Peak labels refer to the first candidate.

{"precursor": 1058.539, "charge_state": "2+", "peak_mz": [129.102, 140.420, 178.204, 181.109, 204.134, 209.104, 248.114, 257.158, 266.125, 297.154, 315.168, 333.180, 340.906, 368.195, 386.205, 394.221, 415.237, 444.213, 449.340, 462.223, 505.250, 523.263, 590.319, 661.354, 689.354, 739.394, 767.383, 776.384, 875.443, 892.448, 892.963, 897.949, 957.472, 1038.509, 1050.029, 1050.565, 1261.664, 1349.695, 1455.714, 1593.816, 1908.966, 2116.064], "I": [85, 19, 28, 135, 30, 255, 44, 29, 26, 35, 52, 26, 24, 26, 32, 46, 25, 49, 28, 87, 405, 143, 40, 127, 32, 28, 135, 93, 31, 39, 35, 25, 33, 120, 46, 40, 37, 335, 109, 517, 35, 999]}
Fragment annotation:
  204.13 y2 +GK
  333.18 y3 +E
  462.22 y4 +E
  590.32 y5 +K
  661.35 y6 +A
  776.38 y7 +D
  875.44 y8 +V
  1038.51 y9 +Y
  1349.70 y12 +PTI
  1593.82 y14 +PF
  209.10 b2 +HA
  266.13 b3 +G
  394.22 b4 +K
  523.26 b5 +E
  767.38 b7 +PF
  1455.71 b13
  892.45 b16^2 +AKE
  129.10 y1-18
  315.17 y3-18
  444.21 y4-18
  248.11 b3-18
  505.25 b5-18
  181.11 a2
  739.39 a7
  1050.03 parent-17^2
  2116.06 parent
  386.21 internal AGKE
  689.35 internal PTIYVD
Assignment: HAGKEPFPTIYVDAKEEGK
ID confidence: 99%
PTMs: none
Share of listed intensity explained: 91%
Cleavages seen: 13 of 18
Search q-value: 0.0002
Protein's organism: Trichoplusia ni

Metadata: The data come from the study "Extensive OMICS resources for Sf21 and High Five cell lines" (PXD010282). The study's record names Spodoptera frugiperda and Trichoplusia ni. Sample conditions: strain: High Five; material: cells; extract: tryptic peptides, high pH reversed-phase prefractionated; method: MaxQuant Andromeda peak list, HCD FTMS. For digestion, trypsin was used. Fragment m/z values are singly charged equivalents where a charge could be assigned, and as recorded otherwise.